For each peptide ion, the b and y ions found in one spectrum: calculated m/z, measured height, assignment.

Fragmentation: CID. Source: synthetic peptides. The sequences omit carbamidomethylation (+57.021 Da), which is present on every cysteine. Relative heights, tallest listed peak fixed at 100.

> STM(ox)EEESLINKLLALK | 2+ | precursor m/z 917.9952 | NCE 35
260.197   4 [y2]
331.234   23 [y3]
336.122   6 [b3]
444.318   29 [y4]
465.165   5 [b4]
513.358   7 [y9++]
557.402   33 [y5]
594.208   10 [b5]
621.395   6 [y11++]
685.497   50 [y6]
685.916   50 [y12++]
696.340   24 [b12++]
723.250   24 [b6]
750.438   19 [y13++]
752.882   13 [b13++]
788.400   35 [b14++]
799.540   84 [y7]
823.955   39 [y14++]
844.942   30 [b15++]
874.479   100 [y15++]
912.624   8 [y8]
923.366   5 [b8]
1025.708   39 [y9]
1036.450   27 [b9]
1112.740   99 [y10]
1150.493   14 [b10]
1241.783   68 [y11]
1278.588   8 [b11]
1370.825   25 [y12]
1391.672   17 [b12]
1499.868   8 [y13]
1504.756   25 [b13]
1575.793   34 [b14]
1646.903   6 [y14]
1688.878   28 [b15]
1747.951   1 [y15]

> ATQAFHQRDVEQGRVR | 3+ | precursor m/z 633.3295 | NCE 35
215.648   1 [y3++]
244.159   1 [y4++]
274.187   3 [y2]
301.151   3 [b3]
308.188   23 [y5++]
372.188   6 [b4]
392.690   2 [b7++]
422.243   100 [y7++]
430.288   1 [y3]
470.741   6 [b8++]
479.757   6 [y8++]
487.310   5 [y4]
519.256   5 [b5]
528.255   16 [b9++]
557.807   4 [y9++]
577.789   5 [b10++]
615.369   35 [y5]
621.837   28 [y10++]
642.310   3 [b11++]
656.315   3 [b6]
690.366   22 [y11++]
706.339   3 [b12++]
734.850   4 [b13++]
744.411   6 [y6]
763.900   24 [y12++]
784.374   4 [b7]
799.419   25 [y13++]
812.901   17 [b14++]
843.480   5 [y7]
862.435   19 [b15++]
863.448   18 [y14++]
913.972   2 [y15++]
940.475   3 [b8]
958.506   2 [y8]
1055.502   49 [b9]
1154.570   1 [b10]
1283.613   6 [b11]
1411.671   1 [b12]
1468.693   1 [b13]

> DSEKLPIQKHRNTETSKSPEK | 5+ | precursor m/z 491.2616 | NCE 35
147.113   7 [y1]
187.108   8 [y3++]
203.066   7 [b2]
230.606   17 [b4++]
230.624   17 [y4++]
259.476   3 [y7+++]
276.155   5 [y2]
287.148   2 [b5++]
294.671   3 [y5++]
332.109   5 [b3]
335.674   14 [b6++]
336.173   5 [y9+++]
338.187   3 [y6++]
373.208   35 [y3]
374.188   8 [y10+++]
388.711   15 [y7++]
392.216   3 [b7++]
392.884   2 [b10+++]
426.221   9 [y11+++]
444.918   9 [b11+++]
453.232   17 [y8++]
460.204   44 [b4]
460.240   44 [y4]
482.932   86 [b12+++]
503.756   9 [y9++]
514.606   29 [y13+++]
516.615   58 [b13+++]
520.293   5 [b9++]
557.292   69 [y14+++]
560.778   15 [y10++]
573.288   100 [b5]
588.335   21 [y5]
593.311   19 [b15+++]
594.987   30 [y15+++]
622.322   67 [b16+++]
627.338   71 [y16+++]
638.828   5 [y11++]
665.020   97 [b17+++]
665.032   97 [y17+++]
670.341   11 [b6]
675.367   3 [y6]
694.031   8 [b18+++]
707.358   20 [y12++]
707.731   20 [y18+++]
726.382   2 [b19+++]
771.405   4 [y13++]
774.418   1 [b13++]
776.415   3 [y7]
783.425   8 [b7]
835.434   4 [y14++]
838.939   3 [b14++]
889.463   3 [b15++]
905.457   1 [y8]
911.483   5 [b8]
932.979   5 [b16++]
940.503   1 [y16++]
1006.505   1 [y9]
1039.578   2 [b9]
1040.543   1 [b18++]
1120.548   1 [y10]

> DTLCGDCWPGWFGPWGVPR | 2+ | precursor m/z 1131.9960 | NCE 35
330.166   1 [b3]
371.240   1 [y3]
428.262   5 [y4]
490.197   1 [b4]
547.218   1 [b5]
614.341   1 [y5]
628.322   1 [y11++]
662.245   2 [b6]
711.394   10 [y6]
721.362   1 [y12++]
768.415   49 [y7]
801.377   1 [y13++]
822.276   4 [b7]
858.891   1 [y14++]
887.401   1 [y15++]
915.484   37 [y8]
967.417   11 [y16++]
1008.355   34 [b8]
1023.959   7 [y17++]
1074.483   1 [y18++]
1101.563   7 [y9]
1105.408   4 [b9]
1158.584   5 [y10]
1162.429   2 [b10]
1255.637   100 [y11]
1348.509   16 [b11]
1441.716   10 [y12]
1495.577   17 [b12]
1552.598   4 [b13]
1601.747   5 [y13]
1649.651   1 [b14]
1716.774   1 [y14]
1773.795   3 [y15]
1835.730   2 [b15]
1892.752   1 [b16]
1933.826   1 [y16]
1991.820   11 [b17]

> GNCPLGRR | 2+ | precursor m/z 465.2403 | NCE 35
172.072   28 [b2]
175.119   100 [y1]
251.166   7 [y4++]
299.693   81 [y5++]
332.102   82 [b3]
378.185   11 [b7++]
379.708   74 [y6++]
388.242   36 [y3]
429.155   30 [b4]
501.326   11 [y4]
542.239   26 [b5]
598.378   55 [y5]
599.261   36 [b6]
755.362   77 [b7]
758.409   8 [y6]
872.452   4 [y7]

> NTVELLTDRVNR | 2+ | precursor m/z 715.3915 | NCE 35
216.098   5 [b2]
289.162   4 [y2]
315.166   8 [b3]
380.707   2 [y6++]
388.230   35 [y3]
437.249   3 [y7++]
444.209   15 [b4]
493.791   66 [y8++]
544.331   100 [y4]
557.293   14 [b5]
558.312   8 [y9++]
571.314   3 [b10++]
607.846   10 [y10++]
628.336   2 [b11++]
658.370   9 [y11++]
659.358   5 [y5]
670.377   13 [b6]
760.406   4 [y6]
771.425   4 [b7]
873.490   4 [y7]
886.452   12 [b8]
986.574   4 [y8]
1042.553   8 [b9]
1115.617   3 [y9]
1141.621   7 [b10]
1214.685   1 [y10]
1255.664   31 [b11]

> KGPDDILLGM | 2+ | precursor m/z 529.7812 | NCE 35
150.058   2 [y1]
186.124   1 [b2]
207.080   40 [y2]
257.119   1 [b5++]
283.176   1 [b3]
313.661   1 [b6++]
320.164   19 [y3]
370.203   1 [b7++]
398.203   1 [b4]
426.745   5 [b8++]
433.248   8 [y4]
455.256   10 [b9++]
513.230   3 [b5]
546.332   2 [y5]
626.314   9 [b6]
661.359   1 [y6]
739.398   42 [b7]
776.386   1 [y7]
852.483   100 [b8]
873.439   2 [y8]
909.504   30 [b9]
930.460   1 [y9]

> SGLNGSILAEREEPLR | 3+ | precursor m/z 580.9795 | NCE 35
175.119   1 [y1]
193.132   1 [y3++]
257.653   1 [y4++]
258.145   11 [b3]
288.203   1 [y2]
322.174   1 [y5++]
372.188   7 [b4]
385.256   4 [y3]
400.225   3 [y6++]
429.209   1 [b5]
464.746   6 [y7++]
514.298   2 [y4]
516.241   1 [b6]
549.799   2 [b11++]
556.807   17 [y9++]
613.349   15 [y10++]
614.320   16 [b12++]
629.325   1 [b7]
643.341   2 [y5]
656.865   14 [y11++]
678.841   2 [b13++]
685.375   51 [y12++]
727.368   1 [b14++]
742.397   100 [y13++]
742.409   100 [b8]
798.939   20 [y14++]
799.442   20 [y6]
813.446   1 [b9]
827.450   6 [y15++]
928.485   1 [y7]
942.489   1 [b10]
999.522   1 [y8]

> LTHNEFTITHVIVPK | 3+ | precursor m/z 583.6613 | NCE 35
215.139   7 [b2]
244.166   47 [y2]
278.197   1 [y5++]
298.145   3 [b5++]
343.234   13 [y3]
346.726   22 [y6++]
352.198   10 [b3]
397.250   22 [y7++]
422.203   5 [b7++]
453.792   17 [y8++]
456.318   30 [y4]
466.241   13 [b4]
504.316   28 [y9++]
529.269   19 [b9++]
555.386   68 [y5]
577.850   57 [y10++]
595.283   12 [b5]
597.799   16 [b10++]
642.372   14 [y11++]
647.333   60 [b11++]
692.445   31 [y6]
699.393   65 [y12++]
703.875   65 [b12++]
742.352   20 [b6]
753.409   100 [b13++]
767.922   97 [y13++]
793.493   44 [y7]
801.936   28 [b14++]
818.446   54 [y14++]
843.400   12 [b7]
906.577   18 [y8]
956.484   12 [b8]
1007.625   3 [y9]
1057.531   7 [b9]
1154.693   5 [y10]
1194.590   3 [b10]
1293.659   1 [b11]
1406.743   1 [b12]
1505.811   1 [b13]

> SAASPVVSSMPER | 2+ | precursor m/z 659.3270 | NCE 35
230.114   4 [b3]
304.162   1 [y2]
317.146   17 [b4]
353.663   1 [y6++]
401.214   38 [y3]
403.197   1 [y7++]
414.198   1 [b5]
452.731   1 [y8++]
501.258   27 [y9++]
513.267   9 [b6]
532.255   14 [y4]
544.774   22 [y10++]
580.292   17 [y11++]
612.335   24 [b7]
615.811   1 [y12++]
619.287   18 [y5]
699.367   8 [b8]
706.319   47 [y6]
786.399   7 [b9]
805.387   21 [y7]
904.456   5 [y8]
917.440   20 [b10]
1001.508   100 [y9]
1014.492   1 [b11]
1088.541   15 [y10]
1143.535   3 [b12]
1159.578   5 [y11]

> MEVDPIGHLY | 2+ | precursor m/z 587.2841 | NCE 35
182.081   4 [y1]
261.090   72 [b2]
295.165   5 [y2]
350.195   5 [y6++]
360.159   23 [b3]
407.708   1 [y7++]
432.224   4 [y3]
440.205   7 [b8++]
457.243   4 [y8++]
475.186   50 [b4]
489.246   18 [y4]
496.747   30 [b9++]
521.764   2 [y9++]
572.238   2 [b5]
602.330   3 [y5]
685.323   11 [b6]
699.382   81 [y6]
742.344   2 [b7]
814.409   58 [y7]
879.403   11 [b8]
913.478   100 [y8]
992.487   13 [b9]
1042.520   11 [y9]